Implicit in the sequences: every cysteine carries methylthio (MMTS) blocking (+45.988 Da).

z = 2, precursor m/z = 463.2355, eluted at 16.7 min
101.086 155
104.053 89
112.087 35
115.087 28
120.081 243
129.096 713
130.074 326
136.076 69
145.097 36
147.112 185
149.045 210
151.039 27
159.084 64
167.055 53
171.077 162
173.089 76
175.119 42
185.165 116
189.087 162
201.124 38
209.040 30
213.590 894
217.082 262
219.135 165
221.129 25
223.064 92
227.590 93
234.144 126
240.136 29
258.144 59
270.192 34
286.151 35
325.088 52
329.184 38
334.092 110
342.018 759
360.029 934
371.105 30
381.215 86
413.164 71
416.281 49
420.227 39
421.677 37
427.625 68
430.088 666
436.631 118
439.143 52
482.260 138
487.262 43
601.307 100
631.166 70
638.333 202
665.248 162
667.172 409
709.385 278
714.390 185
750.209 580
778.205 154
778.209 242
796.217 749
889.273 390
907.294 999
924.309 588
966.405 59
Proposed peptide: TDAGVTFSK [0.90]
Theoretical neutral mass: 924.4553 Da
Explained intensity: 11%
Cleavages seen: 5 of 8
Order not shown by the fragments: T1-D2, A3-V5
Ions assigned:
mz,ion
147.11,y1
234.14,y2
381.22,y3
482.26,y4
709.39,y7
217.08,b2
189.09,a2
120.08,immonium F

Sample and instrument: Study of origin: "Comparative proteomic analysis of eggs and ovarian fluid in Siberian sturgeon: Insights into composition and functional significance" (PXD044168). The sample under study is from Acipenser baerii. Comparative proteomic study of eggs and ovarian fluid collected from the same five hormonally stimulated Siberian sturgeon females in the spawning season. The aim was to characterise the protein composition of both materials and identify differentially abundant proteins and their functions. Proteolysis was carried out with trypsin. Note that the instrument was Orbitrap Exploris 480.